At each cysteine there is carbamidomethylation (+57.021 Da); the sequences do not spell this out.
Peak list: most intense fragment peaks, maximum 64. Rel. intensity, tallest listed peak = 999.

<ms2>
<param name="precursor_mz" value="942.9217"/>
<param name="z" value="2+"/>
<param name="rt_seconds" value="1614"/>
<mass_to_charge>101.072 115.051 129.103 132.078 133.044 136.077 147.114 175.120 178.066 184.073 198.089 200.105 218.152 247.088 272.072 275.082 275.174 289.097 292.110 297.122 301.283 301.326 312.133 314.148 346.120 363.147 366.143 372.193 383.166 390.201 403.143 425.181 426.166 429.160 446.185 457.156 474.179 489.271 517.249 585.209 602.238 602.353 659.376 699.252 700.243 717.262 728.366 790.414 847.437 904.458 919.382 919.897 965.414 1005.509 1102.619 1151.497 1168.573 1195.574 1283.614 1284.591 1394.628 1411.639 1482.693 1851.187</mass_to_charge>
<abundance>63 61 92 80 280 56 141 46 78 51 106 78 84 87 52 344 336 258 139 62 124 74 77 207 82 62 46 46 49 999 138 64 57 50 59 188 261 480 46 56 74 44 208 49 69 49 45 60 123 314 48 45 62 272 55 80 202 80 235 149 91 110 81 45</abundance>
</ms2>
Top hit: GGCQAQDYTGGMGIVN[Deamidated]GAK, 99%
Modifications: deamidation on N16
Molecular formula: C76H121N23O29S2
Bonds covered: 17 of 18
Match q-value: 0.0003
From protein: Adipocyte enhancer-binding protein 1 (AEBP1, Q8IUX7)
Species: Homo sapiens
Neutral mass: 1883.829 Da
Ion assignments:
- 101.072: imm. Q
- 115.051: b2
- 129.103: y1-H2O
- 133.044: imm. C(cam)
- 136.077: imm. Y
- 147.114: y1
- 200.105: int(QA)
- 218.152: y2
- 247.088: a3
- 275.082: b3
- 275.174: y3
- 289.097: int(CQ)
- 346.120: int(GCQ)
- 390.201: y4
- 403.143: b4
- 446.185: a5
- 457.156: b5-NH3
- 474.179: b5
- 489.271: y5
- 585.209: b6-NH3
- 602.238: b6
- 602.353: y6
- 659.376: y7
- 699.252: b7-H2O
- 700.243: b7-NH3
- 717.262: b7
- 790.414: y8
- 847.437: y9
- 904.458: y10
- 1005.509: y11
- 1168.573: y12
- 1283.614: y13
- 1394.628: y14-NH3
- 1411.639: y14
- 1482.693: y15

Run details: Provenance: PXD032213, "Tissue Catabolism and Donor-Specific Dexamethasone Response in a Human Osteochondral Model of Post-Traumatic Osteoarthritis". Source organism: Homo sapiens. Recorded for this sample: material: explant culture medium; clinical group: normal (Collins grade 0-1); treatment: mechanical injury + TNF-alpha/IL-6/sIL-6R; dose: 60% strain impact; 25 ng/mL TNF-alpha + 50 ng/mL IL-6 + 250 ng/mL sIL-6R; time: pooled medium days 3-21; medium: low-glucose phenol red-free DMEM. Protein digestion was performed with trypsin. Spectra from Q Exactive HF-X, fragmentation method HCD.